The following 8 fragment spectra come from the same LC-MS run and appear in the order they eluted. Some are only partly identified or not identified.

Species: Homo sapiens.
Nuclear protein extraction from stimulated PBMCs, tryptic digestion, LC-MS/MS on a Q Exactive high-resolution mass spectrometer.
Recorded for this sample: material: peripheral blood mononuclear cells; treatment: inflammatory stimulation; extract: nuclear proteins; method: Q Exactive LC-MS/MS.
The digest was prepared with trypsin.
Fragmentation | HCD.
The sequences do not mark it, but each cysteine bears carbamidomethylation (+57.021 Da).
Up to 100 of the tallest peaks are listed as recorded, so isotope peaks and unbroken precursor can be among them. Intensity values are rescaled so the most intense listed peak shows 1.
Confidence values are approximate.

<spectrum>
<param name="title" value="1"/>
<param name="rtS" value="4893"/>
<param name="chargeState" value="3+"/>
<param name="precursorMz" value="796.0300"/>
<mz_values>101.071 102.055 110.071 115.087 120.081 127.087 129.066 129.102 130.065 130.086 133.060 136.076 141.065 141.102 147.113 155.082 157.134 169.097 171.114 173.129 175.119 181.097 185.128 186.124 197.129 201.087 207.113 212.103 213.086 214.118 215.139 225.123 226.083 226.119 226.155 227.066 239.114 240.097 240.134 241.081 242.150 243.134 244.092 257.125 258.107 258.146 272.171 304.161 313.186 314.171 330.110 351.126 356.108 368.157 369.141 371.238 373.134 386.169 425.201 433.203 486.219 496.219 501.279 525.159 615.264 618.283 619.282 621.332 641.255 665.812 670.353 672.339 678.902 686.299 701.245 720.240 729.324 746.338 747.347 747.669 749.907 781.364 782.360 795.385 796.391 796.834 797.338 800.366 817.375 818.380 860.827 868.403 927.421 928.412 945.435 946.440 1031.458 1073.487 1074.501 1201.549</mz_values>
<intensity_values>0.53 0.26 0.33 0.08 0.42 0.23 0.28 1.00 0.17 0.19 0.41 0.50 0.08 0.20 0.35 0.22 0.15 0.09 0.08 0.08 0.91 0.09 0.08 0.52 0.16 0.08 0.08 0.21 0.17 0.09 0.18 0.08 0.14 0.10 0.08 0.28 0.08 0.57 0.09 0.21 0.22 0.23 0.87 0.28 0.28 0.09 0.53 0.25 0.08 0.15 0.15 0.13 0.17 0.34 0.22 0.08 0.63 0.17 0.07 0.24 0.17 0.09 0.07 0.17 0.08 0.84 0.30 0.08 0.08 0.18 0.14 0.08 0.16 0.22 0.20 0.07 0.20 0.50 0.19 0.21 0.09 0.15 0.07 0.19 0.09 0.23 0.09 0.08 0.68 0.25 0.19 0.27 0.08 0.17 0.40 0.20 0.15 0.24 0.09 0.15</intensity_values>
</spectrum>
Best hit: DQELEALQQ[+0.9840]EQQQAQGQEER
Match probability: 70%
Not ruled out: DQELEALQ[+0.9840]QEQQQAQGQEER, 25%
The site of the modification is ambiguous.
Source protein: Centrosome-associated protein CEP250 (CEP250, Q9BV73); Organism: Homo sapiens
Fragment ions (best match): y1 = 175.119 | b2 = 244.092 | y5 = 618.283 | y7 = 817.375 | b3 = 373.134 | imm(Q) = 101.071 | y6 = 746.338 | y8 = 945.435 | internal EQQ-H2O = 368.157 | y5 iso1 = 619.282 | b2-NH3 = 227.066 | internal AQG = 257.125 | imm(E) = 102.055 | y7 iso1 = 818.380 | y2 = 304.161 | y3 = 433.203 | y9 = 1073.487 | b6 = 686.299 | y6-NH3 = 729.324 | y8 iso1 = 946.440 | y6 iso1 = 747.347 | y8-NH3 = 928.412 | b4 = 486.219 | internal EQQ = 386.169 | b3-NH3 = 356.108 | b7-H2O = 781.364 | y10 = 1201.549 | internal LEA = 314.171 | b2-H2O = 226.083 | internal ALQ = 313.186 | y8-H2O = 927.421 | b5 = 615.264 | b7-H2O iso1 = 782.360

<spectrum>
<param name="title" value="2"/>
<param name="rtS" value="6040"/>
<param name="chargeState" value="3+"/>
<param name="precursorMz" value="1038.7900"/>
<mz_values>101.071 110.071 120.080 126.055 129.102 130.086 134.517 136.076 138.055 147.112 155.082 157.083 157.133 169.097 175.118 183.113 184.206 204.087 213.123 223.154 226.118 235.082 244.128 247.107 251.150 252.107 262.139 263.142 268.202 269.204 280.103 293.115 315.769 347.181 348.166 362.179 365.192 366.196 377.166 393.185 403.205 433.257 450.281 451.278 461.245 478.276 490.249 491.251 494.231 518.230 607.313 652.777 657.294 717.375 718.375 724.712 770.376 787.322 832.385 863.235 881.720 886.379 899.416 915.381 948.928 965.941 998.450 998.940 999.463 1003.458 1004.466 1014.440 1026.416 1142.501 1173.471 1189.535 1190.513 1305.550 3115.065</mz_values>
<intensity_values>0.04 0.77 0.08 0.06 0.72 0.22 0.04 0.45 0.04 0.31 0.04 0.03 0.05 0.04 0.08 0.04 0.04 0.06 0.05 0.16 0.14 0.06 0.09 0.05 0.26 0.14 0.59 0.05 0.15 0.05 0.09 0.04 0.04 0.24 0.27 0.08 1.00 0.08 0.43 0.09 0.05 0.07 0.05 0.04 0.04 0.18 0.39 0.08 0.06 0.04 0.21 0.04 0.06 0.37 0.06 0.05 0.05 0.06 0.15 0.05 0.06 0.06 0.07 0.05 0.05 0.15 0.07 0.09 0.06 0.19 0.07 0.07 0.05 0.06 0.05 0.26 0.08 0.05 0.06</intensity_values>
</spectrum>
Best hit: INHLEYEDQYKDDNFGEGNDGGILDDK at M+1
Match probability: 50%
Not ruled out: INHLEYEDQYKDDN[+0.9840]FGEGNDGGILDDK, 40%
Either deamidation, or the instrument picked a heavier isotope.
Source protein: Double-strand-break repair protein rad21 homolog (RAD21, O60216); Organism: Homo sapiens
Fragment ions (best match): b3 = 365.192 | imm(H) = 110.071 | y1-H2O = 129.102 | y2 = 262.139 | imm(Y) = 136.076 | y3 = 377.166 | y4 = 490.249 | y7 = 717.375 | y1 = 147.112 | b3-NH3 = 348.166 | y12 = 1189.535 | internal HL = 251.150 | b3-H2O = 347.181 | y1-NH3 = 130.086 | b5 = 607.313 | y10 = 1003.458 | b4 = 478.276 | internal HL-CO = 223.154 | y8 = 832.385 | internal NH = 252.107 | y2-H2O = 244.128 | b3 iso1 = 366.196 | imm(F) = 120.080 | y4 iso1 = 491.251 | b7 = 899.416 | y10 iso1 = 1004.466 | b8 = 1014.440 | b9 = 1142.501 | y7 iso1 = 718.375 | internal NHLE = 494.231 | a4 = 450.281 | b10 = 1305.550 | y2 iso1 = 263.142 | b6 = 770.376 | b4-NH3 = 461.245 | imm(Q) = 101.071

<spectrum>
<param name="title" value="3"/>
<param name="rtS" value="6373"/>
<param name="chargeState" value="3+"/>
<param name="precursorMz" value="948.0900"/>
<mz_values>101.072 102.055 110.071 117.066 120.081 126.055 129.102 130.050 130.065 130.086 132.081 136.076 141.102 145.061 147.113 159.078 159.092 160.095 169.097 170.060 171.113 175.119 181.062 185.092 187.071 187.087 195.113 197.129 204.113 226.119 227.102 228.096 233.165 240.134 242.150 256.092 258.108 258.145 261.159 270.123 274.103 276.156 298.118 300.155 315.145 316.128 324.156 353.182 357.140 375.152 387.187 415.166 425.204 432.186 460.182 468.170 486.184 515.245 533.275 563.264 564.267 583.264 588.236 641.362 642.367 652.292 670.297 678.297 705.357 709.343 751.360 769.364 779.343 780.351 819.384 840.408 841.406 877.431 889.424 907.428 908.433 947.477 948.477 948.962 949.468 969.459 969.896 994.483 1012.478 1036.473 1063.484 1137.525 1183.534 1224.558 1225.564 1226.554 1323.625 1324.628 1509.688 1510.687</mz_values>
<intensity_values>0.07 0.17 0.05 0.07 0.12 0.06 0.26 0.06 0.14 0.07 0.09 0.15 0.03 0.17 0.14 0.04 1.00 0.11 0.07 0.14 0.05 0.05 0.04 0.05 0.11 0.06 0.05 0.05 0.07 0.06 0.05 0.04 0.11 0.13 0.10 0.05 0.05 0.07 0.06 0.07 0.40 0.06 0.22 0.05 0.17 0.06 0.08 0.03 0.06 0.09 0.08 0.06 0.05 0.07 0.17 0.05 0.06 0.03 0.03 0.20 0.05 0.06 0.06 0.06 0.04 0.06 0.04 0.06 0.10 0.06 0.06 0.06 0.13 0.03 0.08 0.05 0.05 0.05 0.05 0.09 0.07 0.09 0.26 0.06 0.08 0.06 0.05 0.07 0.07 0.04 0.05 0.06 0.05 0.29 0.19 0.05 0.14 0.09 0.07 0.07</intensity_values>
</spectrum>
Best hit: SGEWQETSGEIQ[+0.9840]WVSTEKTDGTEEK
Match probability: 60%
Not ruled out: SGEWQ[+0.9840]ETSGEIQWVSTEKTDGTEEK, 20%; SGEWQETSGEIQWVSTEKTDGTEEK at M+1, 15%
Source protein: Wings apart-like protein homolog (WAPL, Q7Z5K2); Organism: Homo sapiens
Fragment ions (best match): imm(W) = 159.092 | b3 = 274.103 | y11 = 1224.558 | y1-H2O = 129.102 | internal EW-H2O = 298.118 | y5 = 563.264 | y11 iso1 = 1225.564 | b4 = 460.182 | b2 = 145.061 | imm(E) = 102.055 | internal WQ = 315.145 | y1 = 147.113 | y12 = 1323.625 | y7 = 779.343 | imm(W) iso1 = 160.095 | internal GE = 187.071 | y8 = 907.428 | y12 iso1 = 1324.628 | internal ETSG = 375.152 | y3-H2O = 387.187 | y8 iso1 = 908.433 | y13 = 1509.688 | imm(Q) = 101.072 | y13 iso1 = 1510.687 | a2 = 117.066 | y2-H2O = 258.145 | y1-NH3 = 130.086 | a4 = 432.186 | y6 = 678.297 | y2 = 276.156 | internal EW = 316.128 | b5 = 588.236 | y17^2+ = 969.459 | y10 = 1137.525 | internal QE = 258.108 | b3-H2O = 256.092 | internal GEI = 300.155 | y5 iso1 = 564.267 | y19^2+ = 1063.484 | y21-NH3^2+ = 1183.534 | y8-H2O = 889.424 | y9 = 1036.473 | y7 iso1 = 780.351

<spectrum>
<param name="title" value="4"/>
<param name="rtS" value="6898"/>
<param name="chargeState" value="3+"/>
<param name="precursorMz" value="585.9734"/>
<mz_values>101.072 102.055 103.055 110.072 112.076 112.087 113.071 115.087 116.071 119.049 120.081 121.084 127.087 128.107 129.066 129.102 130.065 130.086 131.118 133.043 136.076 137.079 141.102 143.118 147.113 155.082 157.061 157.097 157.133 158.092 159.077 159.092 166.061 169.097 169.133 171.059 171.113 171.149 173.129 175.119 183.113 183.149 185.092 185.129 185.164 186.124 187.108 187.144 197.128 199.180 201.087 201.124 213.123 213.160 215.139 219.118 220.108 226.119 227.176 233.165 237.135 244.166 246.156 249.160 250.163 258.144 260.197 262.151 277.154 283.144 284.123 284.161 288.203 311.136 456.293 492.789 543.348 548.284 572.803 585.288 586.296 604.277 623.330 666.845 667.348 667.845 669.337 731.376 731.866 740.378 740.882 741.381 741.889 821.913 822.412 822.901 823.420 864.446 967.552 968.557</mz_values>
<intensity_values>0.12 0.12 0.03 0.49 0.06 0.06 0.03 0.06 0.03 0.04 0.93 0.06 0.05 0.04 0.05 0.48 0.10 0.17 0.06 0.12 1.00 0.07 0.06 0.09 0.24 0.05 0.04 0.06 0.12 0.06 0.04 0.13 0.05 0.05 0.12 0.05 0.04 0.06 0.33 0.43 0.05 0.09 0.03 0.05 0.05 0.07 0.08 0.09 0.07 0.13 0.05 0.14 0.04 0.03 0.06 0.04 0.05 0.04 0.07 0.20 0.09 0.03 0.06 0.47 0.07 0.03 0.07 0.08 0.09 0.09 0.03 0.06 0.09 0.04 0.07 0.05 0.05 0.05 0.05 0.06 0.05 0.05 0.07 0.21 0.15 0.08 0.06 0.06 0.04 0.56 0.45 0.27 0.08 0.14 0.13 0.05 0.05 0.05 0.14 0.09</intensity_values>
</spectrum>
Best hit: LYFSTCPFRQPLAR
Match probability: 99%
Formula: C81H122N22O20S; Calculated monoisotopic mass: 1754.8926 Da; Error: +3.3 ppm; Source protein: Nuclear pore complex protein Nup155 (NUP155, O75694); Organism: Homo sapiens
Fragment ions: imm(Y) = 136.076 | imm(F) = 120.081 | y12^2+ = 740.378 | a2 = 249.160 | y12^2+ iso1 = 740.882 | y1 = 175.119 | y12^2+ iso2 = 741.381 | y11^2+ = 666.845 | y11^2+ iso1 = 667.348 | y13^2+ = 821.913 | y8-NH3 = 967.552 | y13^2+ iso1 = 822.412 | imm(Q) = 101.072 | internal LA-CO = 157.133 | imm(C(cam)) = 133.043 | b2 = 277.154 | internal YF-CO = 283.144 | y8-NH3 iso1 = 968.557 | y12^2+ iso3 = 741.889 | y11^2+ iso2 = 667.845 | imm(Y) iso1 = 137.079 | y4 = 456.293 | y10^2+ = 623.330 | a2 iso1 = 250.163 | y2 = 246.156 | y1-NH3 = 158.092 | imm(F) iso1 = 121.084 | y12-H2O^2+ = 731.376 | imm(R-NH3) = 112.087 | y8^2+ = 492.789 | y9^2+ = 572.803 | internal LA = 185.129 | y12-NH3^2+ = 731.866 | internal YF = 311.136 | internal QP = 226.119

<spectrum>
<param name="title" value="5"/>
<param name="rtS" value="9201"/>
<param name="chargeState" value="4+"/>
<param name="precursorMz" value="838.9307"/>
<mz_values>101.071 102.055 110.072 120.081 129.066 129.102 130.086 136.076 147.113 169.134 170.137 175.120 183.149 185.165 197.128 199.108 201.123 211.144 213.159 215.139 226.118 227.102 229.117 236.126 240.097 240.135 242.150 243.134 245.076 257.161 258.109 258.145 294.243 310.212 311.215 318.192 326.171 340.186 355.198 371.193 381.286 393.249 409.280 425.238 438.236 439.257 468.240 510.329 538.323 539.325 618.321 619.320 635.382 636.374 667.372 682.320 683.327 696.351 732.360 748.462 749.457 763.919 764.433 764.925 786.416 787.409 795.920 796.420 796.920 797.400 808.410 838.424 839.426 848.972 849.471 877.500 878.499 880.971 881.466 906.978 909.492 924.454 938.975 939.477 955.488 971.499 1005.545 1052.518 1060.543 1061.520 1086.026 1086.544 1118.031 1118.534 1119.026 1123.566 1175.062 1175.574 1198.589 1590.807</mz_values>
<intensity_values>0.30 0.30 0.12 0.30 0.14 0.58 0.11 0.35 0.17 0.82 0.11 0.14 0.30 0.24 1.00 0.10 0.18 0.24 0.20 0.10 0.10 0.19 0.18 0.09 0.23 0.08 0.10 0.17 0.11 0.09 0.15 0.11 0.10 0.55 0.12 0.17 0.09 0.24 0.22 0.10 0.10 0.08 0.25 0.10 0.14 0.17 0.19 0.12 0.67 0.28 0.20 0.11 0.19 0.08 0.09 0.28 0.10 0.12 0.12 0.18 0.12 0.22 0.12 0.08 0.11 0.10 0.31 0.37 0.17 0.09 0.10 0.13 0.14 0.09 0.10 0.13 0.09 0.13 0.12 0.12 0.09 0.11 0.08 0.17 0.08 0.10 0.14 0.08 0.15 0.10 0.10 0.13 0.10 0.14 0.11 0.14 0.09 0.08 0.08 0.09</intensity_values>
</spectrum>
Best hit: PVIVEPLEQLDDEDGLPEKLAQKNPM[+15.9949]YQK
Match probability: 99%
Formula: C148H238N36O50S; Calculated monoisotopic mass: 3351.6908 Da; Error: +0.9 ppm; Source protein: Splicing factor, proline- and glutamine-rich (SFPQ, P23246); Organism: Homo sapiens
Fragment ions: b2 = 197.128 | a2 = 169.134 | b5 = 538.323 | y1-H2O = 129.102 | b3 = 310.212 | y13^2+ iso1 = 796.420 | imm(Y) = 136.076 | y13^2+ = 795.920 | imm(Q) = 101.071 | imm(E) = 102.055 | y5 = 682.320 | b5 iso1 = 539.325 | b4 = 409.280 | internal EPL = 340.186 | y13-CH4SO^2+ = 763.919 | internal PEK = 355.198 | y5-CH4SO = 618.321 | b6 = 635.382 | b7 = 748.462 | y1 = 147.113 | y13^2+ iso2 = 796.920 | internal IVEP = 439.257 | y19^2+ iso1 = 1118.534 | y9 = 1123.566 | y3 = 438.236 | b9 = 1005.545 | b8 = 877.500 | y15^2+ = 880.971 | internal PLEQLD = 696.351 | a5 = 510.329 | b3 iso1 = 311.215 | y15^2+ iso1 = 881.466 | y1-NH3 = 130.086 | y7 = 924.454 | a2 iso1 = 170.137 | y5-CH4SO iso1 = 619.320 | y2-NH3 = 258.145 | y15-CH4SO^2+ iso1 = 849.471 | y19^2+ = 1118.031 | y19-CH4SO^2+ = 1086.026 | y5 iso1 = 683.327 | a4 = 381.286 | y13-NH3^2+ = 787.409 | internal LEQ = 371.193 | y13 = 1590.807 | internal PEKLAQ = 667.372 | y15-CH4SO^2+ = 848.972 | internal VEP = 326.171 | b8 iso1 = 878.499 | y2-H2O = 257.161 | y8 = 1052.518

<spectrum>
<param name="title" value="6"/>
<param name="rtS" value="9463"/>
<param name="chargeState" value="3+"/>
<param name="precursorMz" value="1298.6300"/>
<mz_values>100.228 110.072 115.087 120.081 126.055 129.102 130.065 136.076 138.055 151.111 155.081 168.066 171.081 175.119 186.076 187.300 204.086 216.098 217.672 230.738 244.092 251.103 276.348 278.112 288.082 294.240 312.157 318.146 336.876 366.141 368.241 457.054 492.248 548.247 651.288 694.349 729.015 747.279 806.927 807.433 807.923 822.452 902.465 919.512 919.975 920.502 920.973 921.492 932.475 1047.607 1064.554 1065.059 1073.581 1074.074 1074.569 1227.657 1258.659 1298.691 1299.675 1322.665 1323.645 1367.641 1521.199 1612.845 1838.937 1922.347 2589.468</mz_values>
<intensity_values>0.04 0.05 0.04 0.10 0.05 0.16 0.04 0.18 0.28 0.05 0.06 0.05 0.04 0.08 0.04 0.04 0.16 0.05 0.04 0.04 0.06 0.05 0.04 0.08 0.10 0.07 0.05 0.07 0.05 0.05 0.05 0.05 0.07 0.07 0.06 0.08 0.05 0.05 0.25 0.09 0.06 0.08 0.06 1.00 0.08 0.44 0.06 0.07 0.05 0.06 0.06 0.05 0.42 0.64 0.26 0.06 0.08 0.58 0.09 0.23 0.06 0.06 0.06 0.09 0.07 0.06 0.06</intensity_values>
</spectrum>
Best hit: GDDYFNYNVQQTSTNPPLPEPGYFTKPPIAAHASR at M+1
Match probability: 55%
Fragment ions: y9 = 919.512 | y20^2+ iso1 = 1074.074 | y20^2+ = 1073.581 | y20^2+ iso2 = 1074.569 | y15^2+ = 806.927 | imm(Y) = 136.076 | imm(F) = 120.081 | b3 = 288.082 | y15 = 1612.845 | y15^2+ iso1 = 807.433 | y1 = 175.119 | internal PGYFTK = 694.349 | y17^2+ = 919.975 | y8 = 822.452 | internal PGY = 318.146 | y17 = 1838.937 | y9-NH3 = 902.465 | y10 = 1047.607 | y20-H2O^2+ = 1064.554 | y20-H2O^2+ iso1 = 1065.059 | imm(H) = 110.072

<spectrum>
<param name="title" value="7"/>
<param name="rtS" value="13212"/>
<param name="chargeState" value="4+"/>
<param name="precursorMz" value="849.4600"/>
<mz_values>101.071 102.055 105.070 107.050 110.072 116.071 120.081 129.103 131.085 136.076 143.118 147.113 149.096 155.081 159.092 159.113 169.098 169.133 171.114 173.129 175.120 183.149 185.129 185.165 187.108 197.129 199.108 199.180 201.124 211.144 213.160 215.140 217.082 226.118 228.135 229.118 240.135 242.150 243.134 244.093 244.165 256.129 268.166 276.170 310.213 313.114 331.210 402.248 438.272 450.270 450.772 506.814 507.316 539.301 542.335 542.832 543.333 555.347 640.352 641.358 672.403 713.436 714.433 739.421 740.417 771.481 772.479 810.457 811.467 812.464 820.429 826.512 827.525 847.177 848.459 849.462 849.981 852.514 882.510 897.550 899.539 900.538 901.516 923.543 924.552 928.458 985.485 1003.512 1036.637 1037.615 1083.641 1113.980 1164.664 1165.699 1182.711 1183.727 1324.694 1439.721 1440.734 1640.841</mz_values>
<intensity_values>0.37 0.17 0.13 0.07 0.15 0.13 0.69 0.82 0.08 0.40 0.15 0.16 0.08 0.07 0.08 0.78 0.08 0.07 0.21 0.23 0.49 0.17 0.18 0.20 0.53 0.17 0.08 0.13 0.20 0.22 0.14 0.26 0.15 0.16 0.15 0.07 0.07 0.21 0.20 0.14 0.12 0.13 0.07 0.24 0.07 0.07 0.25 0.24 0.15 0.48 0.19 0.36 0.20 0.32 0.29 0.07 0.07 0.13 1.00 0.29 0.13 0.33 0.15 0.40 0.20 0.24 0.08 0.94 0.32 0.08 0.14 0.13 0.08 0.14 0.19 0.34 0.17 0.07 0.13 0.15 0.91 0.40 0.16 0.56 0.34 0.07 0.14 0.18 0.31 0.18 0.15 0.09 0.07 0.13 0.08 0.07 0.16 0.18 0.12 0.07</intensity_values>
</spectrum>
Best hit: SVFKPIVQIAVIENSESLDCQLLAVTHAGVR at M+1
Match probability: 90%
Formula: C150H249N41O46S; Calculated monoisotopic mass: 3392.8126 Da; Source protein: Nuclear pore complex protein Nup155 (NUP155, O75694); Organism: Homo sapiens
Fragment ions: y6 = 640.352 | y8 = 810.457 | b8 = 899.539 | a2 = 159.113 | imm(F) = 120.081 | y9 = 923.543 | b2 = 187.108 | y1 = 175.120 | b8^2+ = 450.270 | b8 iso1 = 900.538 | y7 = 739.421 | imm(Q) = 101.071 | b9^2+ = 506.814 | y9 iso1 = 924.552 | y5 = 539.301 | y8 iso1 = 811.467 | y10 = 1036.637 | b10^2+ = 542.335 | y6 iso1 = 641.358 | internal IE-CO = 215.140 | y3 = 331.210 | b7 = 771.481 | internal FK = 276.170 | y4 = 402.248 | internal SL-CO = 173.129 | internal PI = 211.144 | internal AV = 171.114 | internal QI = 242.150 | b9^2+ iso1 = 507.316 | internal IV-CO = 185.165 | internal IE = 243.134 | internal SL = 201.124 | b8^2+ iso1 = 450.772 | y13 = 1439.721 | internal IA = 185.129 | internal PI-CO = 183.149 | imm(E) = 102.055 | y12 = 1324.694 | b10 = 1083.641 | internal PIVQ = 438.272 | internal VQ = 228.135 | imm(H) = 110.072 | internal AV-CO = 143.118 | internal SE = 217.082 | internal IV = 213.160 | y15^2+ = 820.429 | y18^2+ = 985.485 | internal EN = 244.093 | b6 = 672.403 | b8-NH3 = 882.510 | b11-NH3 = 1165.699 | y13 iso1 = 1440.734 | b2-H2O = 169.098 | b11 = 1182.711 | b7 iso1 = 772.479 | y8 iso2 = 812.464 | internal LD = 229.118 | y11 = 1164.664 | b10^2+ iso1 = 542.832 | internal PIV = 310.213 | b10^2+ iso2 = 543.333 | y17^2+ = 928.458

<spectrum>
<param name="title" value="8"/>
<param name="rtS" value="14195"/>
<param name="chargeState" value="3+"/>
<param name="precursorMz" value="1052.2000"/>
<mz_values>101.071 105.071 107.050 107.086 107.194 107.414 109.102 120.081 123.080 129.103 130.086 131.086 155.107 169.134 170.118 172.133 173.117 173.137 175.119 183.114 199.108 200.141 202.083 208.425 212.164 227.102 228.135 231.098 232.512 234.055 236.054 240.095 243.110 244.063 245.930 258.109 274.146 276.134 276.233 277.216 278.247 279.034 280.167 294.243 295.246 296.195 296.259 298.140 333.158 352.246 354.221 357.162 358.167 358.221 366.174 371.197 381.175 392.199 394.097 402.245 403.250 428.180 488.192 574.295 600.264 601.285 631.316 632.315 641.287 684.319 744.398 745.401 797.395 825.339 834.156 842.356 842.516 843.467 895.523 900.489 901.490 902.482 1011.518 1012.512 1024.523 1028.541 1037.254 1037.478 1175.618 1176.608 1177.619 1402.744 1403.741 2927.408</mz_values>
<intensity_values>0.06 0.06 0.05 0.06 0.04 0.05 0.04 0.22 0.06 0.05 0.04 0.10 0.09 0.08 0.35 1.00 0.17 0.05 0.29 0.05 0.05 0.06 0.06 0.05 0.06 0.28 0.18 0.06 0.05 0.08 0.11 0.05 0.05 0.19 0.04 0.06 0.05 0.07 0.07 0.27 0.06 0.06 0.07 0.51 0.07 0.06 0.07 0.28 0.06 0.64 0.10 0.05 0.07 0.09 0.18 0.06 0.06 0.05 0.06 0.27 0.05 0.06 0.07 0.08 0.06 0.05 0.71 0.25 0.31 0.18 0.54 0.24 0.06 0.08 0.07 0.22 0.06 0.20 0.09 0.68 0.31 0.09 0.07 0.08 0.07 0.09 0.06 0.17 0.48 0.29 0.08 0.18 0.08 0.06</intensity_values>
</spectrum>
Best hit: SNPEATNQPVTEQEILNIFQGVIGGDNIR at M+1
Match probability: 90%
Formula: C135H217N39O48; Calculated monoisotopic mass: 3152.5738 Da; Source protein: Integrator complex subunit 2 (INTS2, Q9H0H0); Organism: Homo sapiens
Fragment ions: y6 = 631.316 | y9 = 900.489 | y7 = 744.398 | y11 = 1175.618 | y9 iso1 = 901.490 | internal PEATNQ = 641.287 | y1 = 175.119 | internal PEA = 298.140 | y3 = 402.245 | y6 iso1 = 632.315 | y7 iso1 = 745.401 | imm(F) = 120.081 | b8 = 842.356 | y8 = 843.467 | internal IGG = 228.135 | internal PVTEQE = 684.319 | y13 = 1402.744 | y10 = 1028.541 | y13 iso1 = 1403.741 | y5 = 574.295 | b8-NH3 = 825.339 | y10-NH3 = 1011.518 | b6 = 600.264 | internal FQG = 333.158 | b4 = 428.180 | b2 = 202.083 | imm(Q) = 101.071 | y3 iso1 = 403.250